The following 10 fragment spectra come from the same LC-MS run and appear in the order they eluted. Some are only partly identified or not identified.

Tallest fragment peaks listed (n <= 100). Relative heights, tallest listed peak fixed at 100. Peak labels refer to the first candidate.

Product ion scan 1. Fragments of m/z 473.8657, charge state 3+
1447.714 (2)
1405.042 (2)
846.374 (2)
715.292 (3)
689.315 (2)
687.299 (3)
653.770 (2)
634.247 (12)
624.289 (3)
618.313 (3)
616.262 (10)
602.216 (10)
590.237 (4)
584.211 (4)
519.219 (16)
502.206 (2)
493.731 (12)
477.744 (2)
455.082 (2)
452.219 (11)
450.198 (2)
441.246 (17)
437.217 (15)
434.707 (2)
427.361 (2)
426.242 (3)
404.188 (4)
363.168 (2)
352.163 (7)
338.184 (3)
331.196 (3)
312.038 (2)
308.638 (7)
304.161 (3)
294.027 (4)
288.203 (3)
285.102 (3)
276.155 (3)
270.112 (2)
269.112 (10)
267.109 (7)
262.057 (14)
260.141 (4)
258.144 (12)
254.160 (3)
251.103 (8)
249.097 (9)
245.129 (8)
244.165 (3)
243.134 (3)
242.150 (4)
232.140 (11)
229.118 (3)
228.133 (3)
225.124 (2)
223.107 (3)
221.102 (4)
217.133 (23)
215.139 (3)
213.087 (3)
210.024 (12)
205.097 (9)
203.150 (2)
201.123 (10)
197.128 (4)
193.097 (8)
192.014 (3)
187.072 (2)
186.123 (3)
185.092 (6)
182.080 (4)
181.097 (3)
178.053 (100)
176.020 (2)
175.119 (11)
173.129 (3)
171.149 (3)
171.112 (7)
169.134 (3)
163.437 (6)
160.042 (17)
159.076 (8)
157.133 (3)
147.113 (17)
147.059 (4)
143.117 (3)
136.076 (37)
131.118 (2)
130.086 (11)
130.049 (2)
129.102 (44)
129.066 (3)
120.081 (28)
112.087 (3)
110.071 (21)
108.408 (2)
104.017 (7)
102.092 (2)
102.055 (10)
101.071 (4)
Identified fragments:
| m/z | ion |
|---|---|
| 120.081 | immonium F |
| 110.071 | immonium H |
| 519.219 | y5 |
| 232.140 | y2 |
| 175.119 | y1 |
| 616.262 | y6 |
| 251.103 | b4-18^2+ |
| 308.638 | y6^2+ |
| 404.188 | y4 |
| 221.102 | b2-64 |
| 590.237 | b5 |
| 112.087 | immonium R-17 |
| 285.102 | b2 |
| 689.315 | b6 |
Candidates, best first:
1) M[+15.9949]HFSAVDPDGDGR (0.40)
2) MH[+15.9949]FSAVDPDGDGR (0.10)
Localization is not certain.

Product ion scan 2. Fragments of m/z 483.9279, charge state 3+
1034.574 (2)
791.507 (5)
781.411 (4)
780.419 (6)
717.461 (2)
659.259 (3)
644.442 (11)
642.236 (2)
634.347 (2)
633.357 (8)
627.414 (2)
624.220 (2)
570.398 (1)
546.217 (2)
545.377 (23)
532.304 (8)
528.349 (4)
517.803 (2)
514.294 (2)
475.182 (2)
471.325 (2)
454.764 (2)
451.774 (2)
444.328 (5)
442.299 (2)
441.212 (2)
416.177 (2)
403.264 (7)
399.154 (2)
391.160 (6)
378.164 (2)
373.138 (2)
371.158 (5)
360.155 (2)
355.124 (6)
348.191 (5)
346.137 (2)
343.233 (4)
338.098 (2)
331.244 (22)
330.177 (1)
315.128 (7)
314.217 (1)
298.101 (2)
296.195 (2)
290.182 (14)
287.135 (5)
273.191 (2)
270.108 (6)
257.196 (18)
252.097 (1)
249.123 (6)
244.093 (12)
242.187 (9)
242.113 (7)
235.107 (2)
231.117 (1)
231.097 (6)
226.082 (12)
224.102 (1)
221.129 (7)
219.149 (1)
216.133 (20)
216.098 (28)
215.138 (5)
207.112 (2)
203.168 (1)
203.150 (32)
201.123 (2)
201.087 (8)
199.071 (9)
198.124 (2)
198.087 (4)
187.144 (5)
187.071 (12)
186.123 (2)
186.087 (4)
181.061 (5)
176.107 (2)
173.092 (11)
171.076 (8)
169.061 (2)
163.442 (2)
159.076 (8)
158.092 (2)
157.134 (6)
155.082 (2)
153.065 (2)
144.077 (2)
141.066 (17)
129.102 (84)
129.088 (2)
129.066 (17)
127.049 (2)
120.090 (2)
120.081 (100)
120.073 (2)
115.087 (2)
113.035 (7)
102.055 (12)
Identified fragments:
| m/z | ion |
|---|---|
| 120.081 | immonium F |
| 129.102 | y1-18 |
| 216.098 | b2 |
| 102.055 | immonium E |
| 644.442 | y5 |
| 199.071 | b2-17 |
| 315.128 | internal NAE |
| 270.108 | b3-17 |
| 391.160 | internal NEF |
| 355.124 | internal ENE-18 |
| 348.191 | internal FVT |
| 287.135 | b3 |
| 791.507 | y6 |
| 198.087 | b2-18 |
| 528.349 | y4-17 |
| 659.259 | b6 |
| 399.154 | b4-17 |
| 273.191 | y4^2+ |
| 373.138 | internal ENE |
| 642.236 | b6-17 |
| 416.177 | b4 |
| 451.774 | y7-18^2+ |
| 627.414 | y5-17 |
| 1034.574 | y8 |
| 517.803 | y8^2+ |
Candidates, best first:
1) TNAENEFVTIK[+56.0262]K (0.75)
2) TNAENEFVTIKK[+56.0262] (0.10)
Localization is not certain.

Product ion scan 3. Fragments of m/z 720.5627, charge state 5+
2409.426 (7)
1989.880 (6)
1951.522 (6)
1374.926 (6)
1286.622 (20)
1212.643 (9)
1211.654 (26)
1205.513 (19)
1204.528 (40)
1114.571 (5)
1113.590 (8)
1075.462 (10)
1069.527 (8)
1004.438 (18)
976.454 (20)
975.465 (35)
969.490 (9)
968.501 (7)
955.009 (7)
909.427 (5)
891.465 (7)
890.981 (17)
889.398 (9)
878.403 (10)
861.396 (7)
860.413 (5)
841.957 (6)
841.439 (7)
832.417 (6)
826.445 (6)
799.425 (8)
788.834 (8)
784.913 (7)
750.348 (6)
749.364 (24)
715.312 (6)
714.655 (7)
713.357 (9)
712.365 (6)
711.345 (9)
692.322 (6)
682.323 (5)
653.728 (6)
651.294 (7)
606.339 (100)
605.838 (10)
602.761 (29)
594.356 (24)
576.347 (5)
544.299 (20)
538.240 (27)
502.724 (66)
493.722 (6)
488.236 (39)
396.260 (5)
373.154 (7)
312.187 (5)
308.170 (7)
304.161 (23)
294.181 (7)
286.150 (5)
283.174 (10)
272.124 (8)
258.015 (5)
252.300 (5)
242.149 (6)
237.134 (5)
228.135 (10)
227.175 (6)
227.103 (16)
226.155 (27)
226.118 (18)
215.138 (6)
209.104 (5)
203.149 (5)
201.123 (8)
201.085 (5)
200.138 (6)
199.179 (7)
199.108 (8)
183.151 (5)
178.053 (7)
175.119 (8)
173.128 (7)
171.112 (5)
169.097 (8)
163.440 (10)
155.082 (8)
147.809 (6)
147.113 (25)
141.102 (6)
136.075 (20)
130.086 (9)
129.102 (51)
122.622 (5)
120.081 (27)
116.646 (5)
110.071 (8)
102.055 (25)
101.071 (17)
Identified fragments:
| m/z | ion |
|---|---|
| 502.724 | b9^2+ |
| 129.102 | y1-18 |
| 1204.528 | b11 |
| 488.236 | y9^2+ |
| 975.465 | y9 |
| 602.761 | b11^2+ |
| 538.240 | b10^2+ |
| 102.055 | immonium E |
| 147.113 | y1 |
| 749.364 | y7 |
| 1286.622 | y12 |
| 544.299 | b5 |
| 226.118 | internal PAG |
| 1004.438 | b9 |
| 101.071 | immonium Q |
| 890.981 | y17^2+ |
| 1075.462 | b10 |
| 878.403 | y8 |
| 283.174 | internal GPK |
| 130.086 | y1-17 |
| 969.490 | b28^3+ |
| 788.834 | b15^2+ |
| 1113.590 | y21^2+ |
| 110.071 | immonium H |
| 651.294 | b12^2+ |
| 841.439 | y16^2+ |
| 373.154 | internal PAGM[+15.9949] |
| 955.009 | y18^2+ |
| 861.396 | y8-17 |
| 308.170 | b3 |
| 784.913 | y15^2+ |
| 493.722 | b9-18^2+ |
| 715.312 | b14^2+ |
| 860.413 | y8-18 |
| 909.427 | b17^2+ |
| 209.104 | b2 |
| 396.260 | internal LGPK |
Candidates, best first:
1) AHVHVSEEDAEPAGM[+15.9949]LQVLGPKPTLPEGTEDTVK via the M+1 peak (0.99)
Calculated mass: 3596.7668 Da; Matched intensity: 49%

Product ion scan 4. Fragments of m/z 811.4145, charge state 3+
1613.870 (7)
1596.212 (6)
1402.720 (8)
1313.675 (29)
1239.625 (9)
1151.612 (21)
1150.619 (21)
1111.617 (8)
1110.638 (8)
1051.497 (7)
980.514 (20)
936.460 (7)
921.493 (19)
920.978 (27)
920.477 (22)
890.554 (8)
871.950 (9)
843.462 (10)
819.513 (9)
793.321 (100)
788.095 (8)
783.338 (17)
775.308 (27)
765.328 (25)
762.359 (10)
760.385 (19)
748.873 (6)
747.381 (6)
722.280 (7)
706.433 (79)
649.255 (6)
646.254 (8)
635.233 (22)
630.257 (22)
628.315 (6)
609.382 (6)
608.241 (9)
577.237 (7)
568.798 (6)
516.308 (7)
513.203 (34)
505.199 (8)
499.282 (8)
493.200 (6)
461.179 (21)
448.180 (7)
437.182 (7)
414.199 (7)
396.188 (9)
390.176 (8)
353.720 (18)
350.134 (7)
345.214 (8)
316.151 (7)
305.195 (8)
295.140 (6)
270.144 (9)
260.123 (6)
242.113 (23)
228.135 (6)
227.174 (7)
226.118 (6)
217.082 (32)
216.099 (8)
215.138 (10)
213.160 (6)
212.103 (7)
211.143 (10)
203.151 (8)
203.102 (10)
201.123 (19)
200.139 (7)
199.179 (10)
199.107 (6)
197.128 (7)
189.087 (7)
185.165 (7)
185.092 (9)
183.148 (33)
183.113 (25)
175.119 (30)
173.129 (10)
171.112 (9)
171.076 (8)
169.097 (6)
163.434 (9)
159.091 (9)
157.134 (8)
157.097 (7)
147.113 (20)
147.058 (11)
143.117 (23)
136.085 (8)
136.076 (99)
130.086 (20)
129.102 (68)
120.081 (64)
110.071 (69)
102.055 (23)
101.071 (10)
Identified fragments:
| m/z | ion |
|---|---|
| 136.076 | immonium Y |
| 110.071 | immonium H |
| 217.082 | b2 |
| 175.119 | y1 |
| 1313.675 | y12 |
| 920.978 | y18^2+ M+1 |
| 102.055 | immonium E |
| 920.477 | y18^2+ |
| 1150.619 | y11 |
| 980.514 | y9 |
| 101.071 | immonium Q |
| 843.462 | y8 |
| 871.950 | y17^2+ |
| 345.214 | y3 |
| 189.087 | a2 |
| 212.103 | internal PGG |
| 316.151 | b3 |
| 260.123 | internal GTT |
Candidates, best first:
1) TDVC[+71.0371]TPGGTTIYGLHALEQGGLR via the M+2 peak (0.85)
Protein match: Pyrroline-5-carboxylate reductase (PYCR3, A0A8D0PAM0); Position in protein: 238-260; Taxon: Sus scrofa

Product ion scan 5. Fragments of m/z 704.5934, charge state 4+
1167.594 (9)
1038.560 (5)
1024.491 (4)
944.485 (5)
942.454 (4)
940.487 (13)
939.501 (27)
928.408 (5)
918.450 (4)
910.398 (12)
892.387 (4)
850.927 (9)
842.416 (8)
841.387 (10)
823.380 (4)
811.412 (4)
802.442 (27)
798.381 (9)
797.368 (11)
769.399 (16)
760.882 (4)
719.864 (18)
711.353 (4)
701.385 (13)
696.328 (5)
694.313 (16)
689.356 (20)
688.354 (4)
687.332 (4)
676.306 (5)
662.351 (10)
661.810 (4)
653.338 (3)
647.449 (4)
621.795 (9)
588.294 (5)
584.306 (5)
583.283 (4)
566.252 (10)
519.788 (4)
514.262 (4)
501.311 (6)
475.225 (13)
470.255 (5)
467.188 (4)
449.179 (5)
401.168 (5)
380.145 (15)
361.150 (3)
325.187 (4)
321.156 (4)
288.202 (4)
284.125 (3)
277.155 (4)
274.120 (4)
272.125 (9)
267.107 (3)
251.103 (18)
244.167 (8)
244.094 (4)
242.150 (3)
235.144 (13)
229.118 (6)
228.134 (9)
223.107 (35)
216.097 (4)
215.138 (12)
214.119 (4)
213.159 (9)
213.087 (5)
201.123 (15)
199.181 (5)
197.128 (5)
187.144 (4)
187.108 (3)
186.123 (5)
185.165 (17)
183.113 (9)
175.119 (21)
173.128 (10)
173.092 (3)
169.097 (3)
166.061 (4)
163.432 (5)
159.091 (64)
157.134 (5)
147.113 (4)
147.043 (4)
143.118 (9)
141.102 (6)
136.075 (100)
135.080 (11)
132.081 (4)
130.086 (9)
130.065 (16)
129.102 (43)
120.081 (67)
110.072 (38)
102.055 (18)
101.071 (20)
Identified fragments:
| m/z | ion |
|---|---|
| 136.075 | immonium Y |
| 120.081 | immonium F |
| 159.091 | immonium W |
| 129.102 | y1-18 |
| 110.072 | immonium H |
| 802.442 | y7 |
| 939.501 | y8 |
| 101.071 | immonium Q |
| 102.055 | a1 |
| 719.864 | y13^2+ |
| 769.399 | y14^2+ |
| 694.313 | b6 |
| 201.123 | internal EV-28 |
| 701.385 | y6 |
| 910.398 | b8-18 |
| 841.387 | b7 |
| 662.351 | y12^2+ |
| 566.252 | b5 |
| 228.134 | internal VQ |
| 850.927 | y15^2+ |
| 130.086 | y1-17 |
| 272.125 | internal VDG |
| 1167.594 | y10 |
| 842.416 | y15-17^2+ |
| 244.167 | y2 |
| 501.311 | y4 |
| 229.118 | internal EV |
| 928.408 | b8 |
| 470.255 | y8^2+ |
| 401.168 | internal DGVE |
| 676.306 | b6-18 |
| 449.179 | b4-18 |
| 584.306 | y10^2+ |
| 1038.560 | y9 |
| 274.120 | internal SW |
| 467.188 | b4 |
| 147.113 | y1 |
| 711.353 | y13-17^2+ |
| 519.788 | y9^2+ |
| 823.380 | b7-18 |
| 760.882 | y14-17^2+ |
| 267.107 | b2 |
| 173.092 | internal TA |
| 653.338 | y12-18^2+ |
Candidates, best first:
1) EHAEVQFSWYVDGVEVHTAETRPK via the M+1 peak (0.99)
Calculated mass: 2813.3409 Da; Matched intensity: 61%

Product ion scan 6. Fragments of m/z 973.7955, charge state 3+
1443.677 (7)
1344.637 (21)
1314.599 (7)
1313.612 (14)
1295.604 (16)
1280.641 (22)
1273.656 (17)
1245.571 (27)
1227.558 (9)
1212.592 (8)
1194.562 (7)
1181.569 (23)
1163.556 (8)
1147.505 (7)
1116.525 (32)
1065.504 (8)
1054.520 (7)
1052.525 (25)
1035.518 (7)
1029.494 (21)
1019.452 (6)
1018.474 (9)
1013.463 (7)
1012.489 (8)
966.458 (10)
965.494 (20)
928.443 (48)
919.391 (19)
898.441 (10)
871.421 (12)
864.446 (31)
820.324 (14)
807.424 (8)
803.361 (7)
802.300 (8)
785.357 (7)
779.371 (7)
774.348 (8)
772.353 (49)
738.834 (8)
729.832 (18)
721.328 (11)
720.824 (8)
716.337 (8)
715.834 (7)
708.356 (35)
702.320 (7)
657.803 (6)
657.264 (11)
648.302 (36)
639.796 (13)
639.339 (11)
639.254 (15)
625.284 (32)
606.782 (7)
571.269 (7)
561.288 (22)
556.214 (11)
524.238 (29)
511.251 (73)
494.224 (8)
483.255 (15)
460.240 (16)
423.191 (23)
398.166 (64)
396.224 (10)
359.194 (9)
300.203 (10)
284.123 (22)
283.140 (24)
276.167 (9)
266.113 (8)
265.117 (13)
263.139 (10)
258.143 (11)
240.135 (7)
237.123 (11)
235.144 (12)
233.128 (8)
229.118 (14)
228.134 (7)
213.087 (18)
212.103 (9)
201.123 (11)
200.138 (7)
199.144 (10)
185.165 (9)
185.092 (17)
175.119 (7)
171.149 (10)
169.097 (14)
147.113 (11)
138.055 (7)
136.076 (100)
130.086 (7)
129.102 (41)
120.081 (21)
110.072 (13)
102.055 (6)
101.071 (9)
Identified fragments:
| m/z | ion |
|---|---|
| 136.076 | immonium Y |
| 511.251 | b5 |
| 398.166 | b4 |
| 772.353 | y6 |
| 928.443 | y8 |
| 129.102 | y1-18 |
| 648.302 | b13-18^2+ |
| 708.356 | y6-64 |
| 625.284 | y5 |
| 1116.525 | y10 |
| 864.446 | y8-64 |
| 524.238 | y4 |
| 1245.571 | y11 |
| 1052.525 | y10-64 |
| 283.140 | internal PAN |
| 1181.569 | y11-64 |
| 423.191 | y3 |
| 284.123 | b3 |
| 1280.641 | y12-64 |
| 561.288 | y5-64 |
| 120.081 | immonium F |
| 1029.494 | y9 |
| 1344.637 | y12 |
| 965.494 | y9-64 |
| 213.087 | b2 |
| 729.832 | b14-18^2+ |
| 185.092 | a2 |
| 1295.604 | b13-18 |
| 460.240 | y4-64 |
| 483.255 | a5 |
| 229.118 | internal VE |
| 169.097 | internal PA |
| 1313.612 | b13 |
| 265.117 | internal TY |
| 871.421 | y7 |
| 235.144 | internal YV-28 |
| 201.123 | internal VE-28 |
| 147.113 | y1 |
| 258.143 | y2-18 |
| 237.123 | internal TY-28 |
| 639.339 | b6 |
| 199.144 | internal VV |
| 396.224 | internal PANI |
| 898.441 | b8 |
| 171.149 | internal VV-28 |
| 263.139 | internal YV |
| 1227.558 | y11-18 |
| 212.103 | y3^2+ |
| 359.194 | y3-64 |
| 738.834 | b14^2+ |
| 266.113 | b3-18 |
| 494.224 | b5-17 |
| 807.424 | y7-64 |
| 1065.504 | b21-18^2+ |
| 130.086 | y1-17 |
| 1013.463 | b9 |
| 571.269 | b11^2+ |
| 1194.562 | b12-18 |
| 779.371 | b15-18^2+ |
| 200.138 | internal NI-28 |
| 228.134 | internal NI |
| 606.782 | b12^2+ |
| 102.055 | immonium E |
Candidates, best first:
1) DPANIKW[+15.9949]GDAGATYVVESTGVFTTM[+15.9949]EK (0.70)

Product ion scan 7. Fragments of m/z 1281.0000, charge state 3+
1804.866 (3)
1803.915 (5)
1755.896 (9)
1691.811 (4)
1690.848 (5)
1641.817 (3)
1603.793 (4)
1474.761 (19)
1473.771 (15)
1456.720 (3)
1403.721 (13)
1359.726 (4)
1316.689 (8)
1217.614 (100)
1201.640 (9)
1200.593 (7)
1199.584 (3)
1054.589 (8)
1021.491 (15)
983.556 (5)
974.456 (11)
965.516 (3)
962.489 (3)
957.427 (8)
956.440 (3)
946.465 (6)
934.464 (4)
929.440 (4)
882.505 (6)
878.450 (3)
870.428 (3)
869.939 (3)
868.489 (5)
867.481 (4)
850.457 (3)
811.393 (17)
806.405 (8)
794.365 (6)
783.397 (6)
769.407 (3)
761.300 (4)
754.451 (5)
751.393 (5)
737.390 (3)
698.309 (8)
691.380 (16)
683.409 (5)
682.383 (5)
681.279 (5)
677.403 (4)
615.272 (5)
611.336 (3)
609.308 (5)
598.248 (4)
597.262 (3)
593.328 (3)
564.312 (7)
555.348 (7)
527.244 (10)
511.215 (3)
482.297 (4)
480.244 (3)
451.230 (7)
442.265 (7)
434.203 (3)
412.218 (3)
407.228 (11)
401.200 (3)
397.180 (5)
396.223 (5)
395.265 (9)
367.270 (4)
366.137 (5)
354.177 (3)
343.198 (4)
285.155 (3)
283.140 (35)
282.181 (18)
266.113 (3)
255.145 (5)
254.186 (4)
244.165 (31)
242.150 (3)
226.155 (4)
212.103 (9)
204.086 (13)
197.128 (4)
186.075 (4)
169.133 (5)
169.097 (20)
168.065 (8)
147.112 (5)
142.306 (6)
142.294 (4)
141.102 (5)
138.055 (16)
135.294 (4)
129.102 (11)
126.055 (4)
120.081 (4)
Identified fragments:
| m/z | ion |
|---|---|
| 1217.614 | y11 |
| 283.140 | internal ANP |
| 244.165 | y2 |
| 169.097 | internal PA |
| 1474.761 | y14 |
| 282.181 | internal PAI |
| 691.380 | y6 |
| 1021.491 | y9 |
| 1473.771 | b14 |
| 1403.721 | y13 |
| 407.228 | y3 |
| 129.102 | y1-18 |
| 527.244 | internal PVSQD |
| 1755.896 | b17 |
| 395.265 | internal PAIL |
| 1201.640 | b11 |
| 212.103 | internal NP |
| 1054.589 | b10 |
| 1316.689 | y12 |
| 806.405 | y7 |
| 451.230 | internal PANPA |
| 1200.593 | y11-17 |
| 442.265 | b4 |
| 555.348 | b5 |
| 564.312 | internal PANPAI |
| 882.505 | b8 |
| 983.556 | b9 |
| 609.308 | y11^2+ |
| 754.451 | b7 |
| 169.133 | internal VP-28 |
| 1690.848 | y16 |
| 396.223 | internal NPAI |
| 683.409 | b6 |
| 141.102 | internal PA-28 |
| 397.180 | internal NPAN |
| 147.112 | y1 |
| 1803.915 | y17 |
| 343.198 | b3 |
| 197.128 | internal VP |
| 226.155 | y2-18 |
| 1359.726 | b13 |
| 934.464 | y8 |
| 482.297 | internal PAILS |
| 1603.793 | y15 |
| 120.081 | immonium F |
| 354.177 | internal ANPA |
| 412.218 | internal PVSQ |
| 878.450 | b17^2+ |
| 737.390 | b14^2+ |
| 962.489 | b19^2+ |
| 285.155 | internal GNL |
| 869.939 | b17-17^2+ |
| 242.150 | internal IQ |
| 611.336 | internal PAILSE |
| 401.200 | internal LSEA |
Candidates, best first:
1) VDKVIQAQTAFSANPANPAILSEASVPVSQDGNLYPK via the M+1 peak (0.99)
Calculated mass: 3838.9741 Da; Matched intensity: 69%; Protein match: Syndecan binding protein (SDCBP, A0A8D1PT18); Position in protein: 75-111; Taxon: Sus scrofa

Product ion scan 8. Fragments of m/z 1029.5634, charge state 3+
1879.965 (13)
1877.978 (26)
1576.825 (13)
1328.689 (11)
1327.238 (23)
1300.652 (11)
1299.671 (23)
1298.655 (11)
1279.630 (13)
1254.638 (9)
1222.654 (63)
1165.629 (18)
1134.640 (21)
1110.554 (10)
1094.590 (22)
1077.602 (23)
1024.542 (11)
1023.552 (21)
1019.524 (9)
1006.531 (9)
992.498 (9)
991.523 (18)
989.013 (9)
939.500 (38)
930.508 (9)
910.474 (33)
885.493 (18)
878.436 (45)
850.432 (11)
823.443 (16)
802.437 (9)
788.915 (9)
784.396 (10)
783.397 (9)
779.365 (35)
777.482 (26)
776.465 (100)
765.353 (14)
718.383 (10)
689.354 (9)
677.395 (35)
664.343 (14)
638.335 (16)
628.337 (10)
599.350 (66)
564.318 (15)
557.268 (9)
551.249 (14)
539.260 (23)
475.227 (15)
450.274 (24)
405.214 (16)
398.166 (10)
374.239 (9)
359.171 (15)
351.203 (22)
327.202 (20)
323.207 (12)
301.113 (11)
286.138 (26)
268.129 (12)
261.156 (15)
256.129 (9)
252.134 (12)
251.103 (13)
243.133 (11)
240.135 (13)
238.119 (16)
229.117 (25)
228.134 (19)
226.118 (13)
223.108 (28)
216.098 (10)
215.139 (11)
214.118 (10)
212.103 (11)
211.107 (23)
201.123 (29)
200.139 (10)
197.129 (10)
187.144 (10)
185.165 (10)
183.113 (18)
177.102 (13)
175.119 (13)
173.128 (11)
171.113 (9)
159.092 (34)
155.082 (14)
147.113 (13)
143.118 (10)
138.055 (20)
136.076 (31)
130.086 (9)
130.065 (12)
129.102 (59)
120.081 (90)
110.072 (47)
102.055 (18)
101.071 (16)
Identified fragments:
| m/z | ion |
|---|---|
| 120.081 | immonium F |
| 599.350 | y5 |
| 1222.654 | y12 |
| 129.102 | y1-18 |
| 110.072 | immonium H |
| 939.500 | y19^2+ |
| 910.474 | y8 |
| 201.123 | a2 |
| 286.138 | b3 |
| 1877.978 | y19 |
| 229.117 | b2 |
| 1327.238 | y27^2+ |
| 211.107 | b2-18 |
| 351.203 | internal PPGV |
| 1094.590 | y10 |
| 1023.552 | y9 |
| 327.202 | internal VNI |
| 228.134 | internal VGA |
| 1165.629 | y11 |
| 102.055 | a1 |
| 823.443 | y7 |
| 238.119 | internal GPT-18 |
| 101.071 | immonium Q |
| 261.156 | y2 |
| 359.171 | internal PGFG |
| 1576.825 | y16 |
| 147.113 | y1 |
| 252.134 | internal PPG |
| 268.129 | b3-18 |
| 784.396 | b8 M+1 |
| 374.239 | y3 |
| 788.915 | y16^2+ |
| 130.086 | y1-17 |
| 989.013 | y20^2+ |
| 256.129 | internal GPT |
| 557.268 | internal PGFGPT |
| 1006.531 | y9-17 |
| 783.397 | b8 |
Candidates, best first:
1) EVGFPPGVVNIVPGFGPTVGAAISSHPQINK via the M+1 peak (0.95)
Calculated mass: 3084.6397 Da; Matched intensity: 46%; Protein match: Aldehyde dehydrogenase 1A1 (ALDH1A3, A0A4X1UHT5); Position in protein: 222-252; Taxon: Sus scrofa

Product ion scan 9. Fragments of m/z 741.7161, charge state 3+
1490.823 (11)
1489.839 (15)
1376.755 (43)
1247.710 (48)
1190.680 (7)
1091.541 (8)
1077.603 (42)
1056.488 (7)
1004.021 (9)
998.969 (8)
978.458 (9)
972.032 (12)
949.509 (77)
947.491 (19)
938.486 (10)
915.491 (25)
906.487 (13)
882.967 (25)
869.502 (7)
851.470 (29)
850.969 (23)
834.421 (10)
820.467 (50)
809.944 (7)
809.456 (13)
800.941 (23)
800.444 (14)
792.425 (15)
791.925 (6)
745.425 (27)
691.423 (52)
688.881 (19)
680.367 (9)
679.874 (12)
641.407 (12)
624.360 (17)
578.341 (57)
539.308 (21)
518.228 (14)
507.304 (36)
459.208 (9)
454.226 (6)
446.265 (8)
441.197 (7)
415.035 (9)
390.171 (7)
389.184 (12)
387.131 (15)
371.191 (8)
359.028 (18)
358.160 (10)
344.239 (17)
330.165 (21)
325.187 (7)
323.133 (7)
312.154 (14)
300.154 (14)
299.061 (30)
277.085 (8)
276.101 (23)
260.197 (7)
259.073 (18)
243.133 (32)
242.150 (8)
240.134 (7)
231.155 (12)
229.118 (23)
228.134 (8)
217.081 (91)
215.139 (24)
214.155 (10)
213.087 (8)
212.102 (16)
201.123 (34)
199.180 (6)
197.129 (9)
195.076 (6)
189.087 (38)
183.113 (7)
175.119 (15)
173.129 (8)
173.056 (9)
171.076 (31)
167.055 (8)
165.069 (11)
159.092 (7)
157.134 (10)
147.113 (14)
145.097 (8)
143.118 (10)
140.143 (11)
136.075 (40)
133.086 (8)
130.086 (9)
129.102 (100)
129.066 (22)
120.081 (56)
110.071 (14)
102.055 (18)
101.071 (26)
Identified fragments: none made
Candidates, best first: no reliable match

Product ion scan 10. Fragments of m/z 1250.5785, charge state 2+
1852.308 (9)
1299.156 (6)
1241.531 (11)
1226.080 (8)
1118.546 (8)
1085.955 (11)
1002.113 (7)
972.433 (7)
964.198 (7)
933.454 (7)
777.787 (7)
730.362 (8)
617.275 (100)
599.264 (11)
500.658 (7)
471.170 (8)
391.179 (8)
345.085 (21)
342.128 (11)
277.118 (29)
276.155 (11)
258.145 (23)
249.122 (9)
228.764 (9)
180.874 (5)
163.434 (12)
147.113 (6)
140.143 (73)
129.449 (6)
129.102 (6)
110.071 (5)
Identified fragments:
| m/z | ion |
|---|---|
| 617.275 | y5 |
| 277.118 | b2 |
| 258.145 | y2-18 |
| 342.128 | internal PED |
| 599.264 | y5-18 |
| 276.155 | y2 |
| 249.122 | a2 |
| 391.179 | y3 |
| 1118.546 | y9 |
| 730.362 | y6 |
| 471.170 | internal PEDE |
| 129.102 | y1-18 |
| 147.113 | y1 |
| 110.071 | immonium H |
Candidates, best first:
1) EFVEGTFTFHADLC[+71.0371]TLPEDEK via the M+1 peak (0.90)

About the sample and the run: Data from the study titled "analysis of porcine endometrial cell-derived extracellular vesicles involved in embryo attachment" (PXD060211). The biological material was derived from Sus scrofa domesticus. Sample conditions: strain: primary endometrial cells; material: extracellular vesicles from cell culture medium; medium: DMEM without fetal bovine serum. enzyme=trypsin. Measured on Q Exactive.